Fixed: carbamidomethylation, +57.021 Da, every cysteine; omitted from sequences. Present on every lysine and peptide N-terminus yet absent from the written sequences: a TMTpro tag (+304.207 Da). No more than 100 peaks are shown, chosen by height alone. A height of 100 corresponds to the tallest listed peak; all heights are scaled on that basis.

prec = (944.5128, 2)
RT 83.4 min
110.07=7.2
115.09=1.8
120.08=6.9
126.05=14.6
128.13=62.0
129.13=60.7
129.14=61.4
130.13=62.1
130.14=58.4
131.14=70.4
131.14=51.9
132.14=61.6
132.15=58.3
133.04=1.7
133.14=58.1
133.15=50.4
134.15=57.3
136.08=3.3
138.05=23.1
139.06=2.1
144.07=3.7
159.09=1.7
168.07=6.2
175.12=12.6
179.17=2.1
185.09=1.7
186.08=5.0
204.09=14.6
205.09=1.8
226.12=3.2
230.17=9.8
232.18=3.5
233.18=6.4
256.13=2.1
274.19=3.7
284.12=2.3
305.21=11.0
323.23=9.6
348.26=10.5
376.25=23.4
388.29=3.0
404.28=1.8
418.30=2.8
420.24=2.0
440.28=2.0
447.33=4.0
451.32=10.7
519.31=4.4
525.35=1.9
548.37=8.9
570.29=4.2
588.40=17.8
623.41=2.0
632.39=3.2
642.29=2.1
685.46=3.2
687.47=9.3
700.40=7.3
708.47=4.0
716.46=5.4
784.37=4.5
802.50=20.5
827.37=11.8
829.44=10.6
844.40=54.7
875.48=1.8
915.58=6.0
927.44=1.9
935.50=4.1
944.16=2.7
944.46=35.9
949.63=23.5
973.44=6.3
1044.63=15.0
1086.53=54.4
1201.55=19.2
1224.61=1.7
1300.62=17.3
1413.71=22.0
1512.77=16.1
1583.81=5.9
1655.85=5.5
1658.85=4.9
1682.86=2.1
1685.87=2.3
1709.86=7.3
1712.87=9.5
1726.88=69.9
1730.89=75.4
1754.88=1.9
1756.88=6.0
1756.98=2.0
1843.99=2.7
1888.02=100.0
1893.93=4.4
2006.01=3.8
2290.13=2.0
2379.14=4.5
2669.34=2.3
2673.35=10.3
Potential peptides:
  AVLVDLEPGTMDS[Dehydrated]VR - 0.45
  AVLVDLEPGTMD[Dehydrated]SVR - 0.35
  AVLVDLEPGT[Dehydrated]MDSVR - 0.05
Identified fragments (top candidate): 128.13 is reporter ion | 129.13 is reporter ion | 129.14 is reporter ion | 130.13 is reporter ion | 130.14 is reporter ion | 131.14 is reporter ion | 131.14 is reporter ion | 132.14 is reporter ion | 132.15 is reporter ion | 133.14 is reporter ion | 133.15 is reporter ion | 134.15 is reporter ion | 175.12 is y1 | 256.13 is PGT internal | 274.19 is y2 | 284.12 is EPG internal | 305.21 is cleaved tag | 348.26 is a1 | 376.25 is b1 | 447.33 is a2 | 588.40 is b3 | 687.47 is b4 | 802.50 is b5 | 827.37 is y8-17 | 844.40 is y8 | 915.58 is b6 | 935.50 is prec-18(2+) | 973.44 is y9 | 1044.63 is b7 | 1086.53 is y10 | 1201.55 is y11 | 1300.62 is y12 | 1413.71 is y13 | 1512.77 is y14 | 1888.02 is prec

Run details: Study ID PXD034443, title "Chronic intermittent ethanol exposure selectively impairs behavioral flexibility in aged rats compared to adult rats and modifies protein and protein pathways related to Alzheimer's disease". Sample origin: Rattus norvegicus. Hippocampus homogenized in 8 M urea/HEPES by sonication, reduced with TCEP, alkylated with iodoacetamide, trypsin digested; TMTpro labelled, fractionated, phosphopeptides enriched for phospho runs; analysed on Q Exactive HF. Recorded for this sample: material: hippocampus; time: aged (70 weeks old at start); tmt mix: ethanol gavage and water gavage rats; fraction: 22. Digestion protease: trypsin. The experiment used Q Exactive HF as its mass spectrometer.